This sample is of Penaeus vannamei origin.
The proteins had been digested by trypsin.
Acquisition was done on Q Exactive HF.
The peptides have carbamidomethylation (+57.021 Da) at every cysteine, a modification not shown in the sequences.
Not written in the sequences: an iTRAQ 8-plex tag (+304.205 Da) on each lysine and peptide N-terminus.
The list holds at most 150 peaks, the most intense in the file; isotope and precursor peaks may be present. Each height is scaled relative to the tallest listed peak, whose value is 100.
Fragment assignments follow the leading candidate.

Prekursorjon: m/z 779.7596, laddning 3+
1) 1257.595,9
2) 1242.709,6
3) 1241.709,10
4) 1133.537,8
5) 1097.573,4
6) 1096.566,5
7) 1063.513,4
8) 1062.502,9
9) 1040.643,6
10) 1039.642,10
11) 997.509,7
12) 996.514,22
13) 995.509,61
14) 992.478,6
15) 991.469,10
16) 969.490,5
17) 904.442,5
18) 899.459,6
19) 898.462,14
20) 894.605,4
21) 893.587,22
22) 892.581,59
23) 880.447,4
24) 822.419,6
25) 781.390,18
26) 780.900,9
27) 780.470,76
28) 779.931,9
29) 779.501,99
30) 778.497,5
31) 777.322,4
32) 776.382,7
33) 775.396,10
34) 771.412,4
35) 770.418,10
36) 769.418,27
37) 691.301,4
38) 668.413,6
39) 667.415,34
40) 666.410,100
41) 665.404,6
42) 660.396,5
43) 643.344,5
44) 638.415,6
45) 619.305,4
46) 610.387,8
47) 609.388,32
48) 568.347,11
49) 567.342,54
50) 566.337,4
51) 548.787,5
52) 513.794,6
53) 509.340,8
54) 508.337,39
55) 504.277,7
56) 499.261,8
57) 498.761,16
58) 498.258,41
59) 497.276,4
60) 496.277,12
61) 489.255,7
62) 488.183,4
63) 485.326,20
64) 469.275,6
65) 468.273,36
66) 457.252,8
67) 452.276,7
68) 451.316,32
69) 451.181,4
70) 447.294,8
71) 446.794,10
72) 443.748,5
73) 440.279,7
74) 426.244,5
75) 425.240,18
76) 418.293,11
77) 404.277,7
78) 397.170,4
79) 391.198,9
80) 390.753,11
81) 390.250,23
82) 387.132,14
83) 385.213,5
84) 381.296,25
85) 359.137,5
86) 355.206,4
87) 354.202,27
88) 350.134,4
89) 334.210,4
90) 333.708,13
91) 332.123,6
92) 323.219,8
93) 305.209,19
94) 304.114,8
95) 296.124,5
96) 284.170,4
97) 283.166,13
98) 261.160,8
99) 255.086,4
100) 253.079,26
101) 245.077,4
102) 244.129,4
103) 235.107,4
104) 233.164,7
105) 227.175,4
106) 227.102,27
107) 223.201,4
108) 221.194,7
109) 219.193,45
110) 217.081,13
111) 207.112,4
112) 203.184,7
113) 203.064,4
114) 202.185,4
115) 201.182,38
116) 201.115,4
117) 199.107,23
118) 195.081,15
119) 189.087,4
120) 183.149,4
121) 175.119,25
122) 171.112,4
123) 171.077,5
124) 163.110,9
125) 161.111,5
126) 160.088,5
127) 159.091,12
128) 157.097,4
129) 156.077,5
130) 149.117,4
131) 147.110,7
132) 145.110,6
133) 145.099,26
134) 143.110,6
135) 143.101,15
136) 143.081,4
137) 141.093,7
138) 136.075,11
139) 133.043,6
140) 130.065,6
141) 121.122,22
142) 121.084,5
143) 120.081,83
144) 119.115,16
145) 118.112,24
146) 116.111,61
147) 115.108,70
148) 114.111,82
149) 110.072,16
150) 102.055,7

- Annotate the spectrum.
  102.055  E immonium
114.111  reporter ion
115.108  reporter ion
116.111  reporter ion
118.112  reporter ion
119.115  reporter ion
121.122  reporter ion
133.043  C(cam) immonium
136.075  Y immonium
171.112  int. TP-CO
189.087  int. DT-CO
199.107  int. TP
203.064  int. SD
207.112  int. FS-CO
217.081  int. DT
227.102  int. PE
227.175  int. IL
233.164  int. LF-CO
235.107  int. FS
261.160  int. LF
304.114  int. SDT
332.123  int. FSD-H2O
350.134  int. FSD
385.213  y4++
387.132  int. PEC
440.279  a1
451.181  int. FSDT
451.316  y1
468.273  b1
469.275  b1 iso1
488.183  int. TPEC
489.255  y6-H2O++
498.258  y6++
498.761  y6++ iso1
499.261  y6++ iso2
508.337  y2
509.340  y2 iso1
548.787  y7++
567.342  b2
568.347  b2 iso1
609.388  y3
610.387  y3 iso1
638.415  a3
666.410  b3
667.415  b3 iso1
668.413  b3 iso2
769.418  y4
770.418  y4 iso1
880.447  y5-H2O
892.581  b5
893.587  b5 iso1
898.462  y5
899.459  y5 iso1
995.509  y6
996.514  y6 iso1
997.509  y6 iso2
1039.642  b6
1040.643  b6 iso1
1096.566  y7
1097.573  y7 iso1
1241.709  b8
1242.709  b8 iso1

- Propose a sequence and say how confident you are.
  YVVILFSDTPECTGK
Match confidence: very strong

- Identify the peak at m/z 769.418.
  The ion at m/z 769.418 is y4, corresponding to the last 4 residues (CTGK), charge 1+.

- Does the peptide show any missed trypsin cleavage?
  Count: 0.